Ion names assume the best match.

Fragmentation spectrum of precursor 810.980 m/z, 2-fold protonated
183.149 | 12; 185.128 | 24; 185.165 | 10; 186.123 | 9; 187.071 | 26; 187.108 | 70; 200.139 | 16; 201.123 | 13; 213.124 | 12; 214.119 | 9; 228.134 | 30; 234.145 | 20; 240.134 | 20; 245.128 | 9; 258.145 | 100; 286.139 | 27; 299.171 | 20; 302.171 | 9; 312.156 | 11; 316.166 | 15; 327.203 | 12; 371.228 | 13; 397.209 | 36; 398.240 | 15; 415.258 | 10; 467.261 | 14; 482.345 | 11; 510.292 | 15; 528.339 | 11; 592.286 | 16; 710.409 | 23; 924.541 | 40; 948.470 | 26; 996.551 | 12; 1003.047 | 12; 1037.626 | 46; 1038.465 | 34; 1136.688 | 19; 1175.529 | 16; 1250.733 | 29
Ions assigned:
m/z 234.145: y2 +SK
m/z 397.209: y3 +Y
m/z 510.292: y4 +L
m/z 710.409: y6 +SL
m/z 924.541: y8 +LT
m/z 1037.626: y9 +L
m/z 1136.688: y10 +V
m/z 1250.733: y11 +N
m/z 187.108: b2 +SV
m/z 258.145: b3 +A
m/z 371.228: b4 +I
m/z 240.134: b3-H2O
m/z 467.261: b5-H2O
m/z 185.128: int AI
m/z 186.123: int NV-CO
m/z 200.139: int IN-CO
m/z 201.123: int SL
m/z 214.119: int NV
m/z 228.134: int IN
m/z 299.171: int AIN
m/z 302.171: int LTS
m/z 327.203: int INV
m/z 398.240: int VAIN
m/z 415.258: int LLTS
Candidate peptides:
1) SVAINVLLTSLLYSK (confidence 0.99)
Modified residues: none
Elemental formula: C75H129N17O22
Explained intensity: 70%
Cleavages seen: 10 of 14
Species: Chlorobaculum tepidum
Residues whose order the peaks leave open: S1-V2, L8-T9, S10-L11, S14-K15

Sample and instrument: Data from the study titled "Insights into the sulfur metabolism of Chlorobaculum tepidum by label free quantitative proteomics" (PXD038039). Taxon: Chlorobaculum tepidum TLS. Label-free proteomics of the green sulfur bacterium Chlorobaculum tepidum at different metabolic states: sulfur production (10 h), start (20 h) and end (40 h) of sulfur consumption after incubation. Whole cell lysates and purified extracellular sulfur globules were analysed. Sample conditions: material: whole cell lysate; time: 40 hours post incubation. Protease for the digest: trypsin. The method of fragmentation was HCD.